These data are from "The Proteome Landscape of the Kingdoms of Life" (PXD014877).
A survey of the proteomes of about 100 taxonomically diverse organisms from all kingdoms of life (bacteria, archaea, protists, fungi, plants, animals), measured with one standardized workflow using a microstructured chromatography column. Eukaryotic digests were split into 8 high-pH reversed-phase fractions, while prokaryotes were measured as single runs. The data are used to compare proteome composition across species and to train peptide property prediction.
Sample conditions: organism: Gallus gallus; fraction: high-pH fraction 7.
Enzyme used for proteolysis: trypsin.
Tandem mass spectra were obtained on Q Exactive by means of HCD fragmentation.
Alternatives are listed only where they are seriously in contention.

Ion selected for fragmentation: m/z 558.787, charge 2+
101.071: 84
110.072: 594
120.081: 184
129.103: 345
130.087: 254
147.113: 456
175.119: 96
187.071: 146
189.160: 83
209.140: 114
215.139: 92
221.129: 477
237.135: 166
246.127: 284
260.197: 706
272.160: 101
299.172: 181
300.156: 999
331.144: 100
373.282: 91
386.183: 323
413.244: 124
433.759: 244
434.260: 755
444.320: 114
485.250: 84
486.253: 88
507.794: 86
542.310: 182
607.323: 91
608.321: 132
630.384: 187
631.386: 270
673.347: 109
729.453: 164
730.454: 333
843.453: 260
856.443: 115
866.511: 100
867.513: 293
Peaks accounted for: 175.119 -> y1 +R, 542.310 -> y5, 673.347 -> y6 +M, 843.453 -> y8 +GL, 331.144 -> b3 +C[Carbamidomethyl]IG, 246.127 -> a2
Top hit: C[Carbamidomethyl]IGLMPVNGR (confidence 90%)
Modified residues: carbamidomethylation on C1 | Chemical formula: C46H81N15O13S2 | Theoretical neutral mass: 1115.5580 Da | Share of listed intensity explained: 11% | Backbone bonds with an ion: 5 of 9 | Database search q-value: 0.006 | Source protein: Zinc finger E-box-binding homeobox 1 (ZEB1, A0A8V0XNH8) | Location: 293-302 | Protein's organism: Gallus gallus | Residues whose order the peaks leave open: C1-I2, P6-G9
Likely also present: TFHVLQELK, charge 2, m/z 557.82; its peaks: 147.113 -> y1, 260.197 -> y2, 386.183 -> b3, 485.250 -> b4, 630.384 -> y5, 729.453 -> y6, 866.511 -> y7